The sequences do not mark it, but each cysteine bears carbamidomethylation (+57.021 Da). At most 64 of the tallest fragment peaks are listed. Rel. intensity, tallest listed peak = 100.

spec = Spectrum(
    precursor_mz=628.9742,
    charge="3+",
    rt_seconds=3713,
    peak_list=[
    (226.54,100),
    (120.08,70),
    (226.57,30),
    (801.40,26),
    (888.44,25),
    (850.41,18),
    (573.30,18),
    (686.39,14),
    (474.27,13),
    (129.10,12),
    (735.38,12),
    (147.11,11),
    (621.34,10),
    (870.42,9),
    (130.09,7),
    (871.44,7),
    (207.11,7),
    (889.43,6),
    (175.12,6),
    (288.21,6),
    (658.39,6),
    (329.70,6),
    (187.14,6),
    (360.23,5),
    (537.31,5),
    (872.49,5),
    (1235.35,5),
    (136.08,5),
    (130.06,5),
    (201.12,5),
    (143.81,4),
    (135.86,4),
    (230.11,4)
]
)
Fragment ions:
147.11: y1 +K
360.23: y3 +NV
474.27: y4 +N
621.34: y5 +F
735.38: y6 +N
850.41: y7 +D
573.30: b5
686.39: b6 +I
888.44: b8 +DS
129.10: y1-H2O
130.09: y1-NH3
187.14: a2
658.39: a6
201.12: internal SI
120.08: immonium F
Best hit: TLRDSIDSFDNFNNVK 0.99
Molecular formula: C81H125N23O29
Precursor error: -0.3 ppm
Matched intensity: 49%
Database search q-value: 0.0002
Observed mass: 1883.901 Da

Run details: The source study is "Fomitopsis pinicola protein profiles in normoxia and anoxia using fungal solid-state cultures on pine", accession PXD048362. The sample originates from Fomitopsis pinicola. The proteins had been digested by trypsin. MS used: Orbitrap Exploris 480.